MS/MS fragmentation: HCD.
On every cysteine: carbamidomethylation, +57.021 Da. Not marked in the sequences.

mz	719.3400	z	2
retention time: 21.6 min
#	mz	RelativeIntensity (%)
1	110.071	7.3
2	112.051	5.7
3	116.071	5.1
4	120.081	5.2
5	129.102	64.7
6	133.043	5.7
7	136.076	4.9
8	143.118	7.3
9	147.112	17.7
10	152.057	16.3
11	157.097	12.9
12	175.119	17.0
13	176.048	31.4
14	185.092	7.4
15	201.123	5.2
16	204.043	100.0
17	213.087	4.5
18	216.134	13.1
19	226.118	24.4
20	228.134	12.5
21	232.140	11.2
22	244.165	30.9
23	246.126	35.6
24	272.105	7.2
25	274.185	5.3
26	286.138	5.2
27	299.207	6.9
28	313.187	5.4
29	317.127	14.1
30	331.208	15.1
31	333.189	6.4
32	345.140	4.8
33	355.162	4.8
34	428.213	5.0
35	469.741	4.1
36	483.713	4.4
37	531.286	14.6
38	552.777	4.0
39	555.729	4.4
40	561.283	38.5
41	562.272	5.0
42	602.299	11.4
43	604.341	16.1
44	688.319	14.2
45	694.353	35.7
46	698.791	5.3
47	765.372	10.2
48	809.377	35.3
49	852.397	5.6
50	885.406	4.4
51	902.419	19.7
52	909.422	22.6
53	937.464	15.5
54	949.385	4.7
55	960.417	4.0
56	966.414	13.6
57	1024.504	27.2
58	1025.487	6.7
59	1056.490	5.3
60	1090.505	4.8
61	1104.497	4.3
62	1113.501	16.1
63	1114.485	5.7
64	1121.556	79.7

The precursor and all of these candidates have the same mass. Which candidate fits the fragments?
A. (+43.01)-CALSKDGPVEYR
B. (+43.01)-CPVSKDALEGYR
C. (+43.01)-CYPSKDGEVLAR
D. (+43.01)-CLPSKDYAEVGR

D. Matched b and y ions stand at 2 for A, 2 for B, 2 for C and 12 for D.

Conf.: firm
Fragment matches:
internal VG-CO	129.10
immonium C(cam)	133.04
immonium Y	136.08
internal VG	157.10
y1	175.12
a1	176.05
internal PS	185.09
b1	204.04
internal SK	216.13
y2	232.14
internal EVG	286.14
internal PSK	313.19
b2	317.13
y3	331.21
internal PSKD	428.21
y5	531.29
y10++	561.28
y6	694.35
y7	809.38
y8	937.46
b8-H2O	960.42
y9	1024.50
y10	1121.56